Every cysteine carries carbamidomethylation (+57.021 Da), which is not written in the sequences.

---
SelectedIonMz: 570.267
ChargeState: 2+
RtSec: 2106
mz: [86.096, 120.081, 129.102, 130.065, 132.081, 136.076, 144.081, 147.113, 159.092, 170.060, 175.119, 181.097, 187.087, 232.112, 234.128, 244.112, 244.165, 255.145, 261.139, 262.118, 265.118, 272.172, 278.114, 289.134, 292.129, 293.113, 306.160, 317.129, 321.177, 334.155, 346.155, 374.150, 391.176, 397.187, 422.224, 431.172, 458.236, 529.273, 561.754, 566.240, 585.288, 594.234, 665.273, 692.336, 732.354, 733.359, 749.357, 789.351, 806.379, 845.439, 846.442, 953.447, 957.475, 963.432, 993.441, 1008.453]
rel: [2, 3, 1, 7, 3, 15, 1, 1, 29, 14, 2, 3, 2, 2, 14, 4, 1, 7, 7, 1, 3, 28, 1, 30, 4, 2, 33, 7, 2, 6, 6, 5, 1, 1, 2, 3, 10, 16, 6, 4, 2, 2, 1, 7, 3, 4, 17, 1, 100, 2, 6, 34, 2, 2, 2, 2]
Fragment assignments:
- y1 +R, 175.119
- y2 +P, 272.172
- y4 +GE, 458.236
- y5 +A, 529.273
- y6 +Y, 692.336
- y7 +G, 749.357
- y8 +G, 806.379
- y9 +F, 953.447
- b2 +WF, 334.155
- b3 +G, 391.176
- y2-NH3, 255.145
- y8-NH3, 789.351
- a2, 306.160
- precursor-NH3^2, 561.754
- FGG internal, 262.118
- GGY internal, 278.114
- GYA internal, 292.129
- F immonium, 120.081
- Y immonium, 136.076
- W immonium, 159.092
Putative peptide: WFGGYAGEPR, 0.99
PTMs: none
Measured neutral mass: 1138.519 Da
Residues the ladder does not order: G7-E8

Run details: The biological source of the sample is Prevotella intermedia ATCC 25611 = DSM 20706. Experimental condition: strain: ATCC 25611. The sample was digested using trypsin. What were the spectra measured on? Orbitrap Fusion Lumos.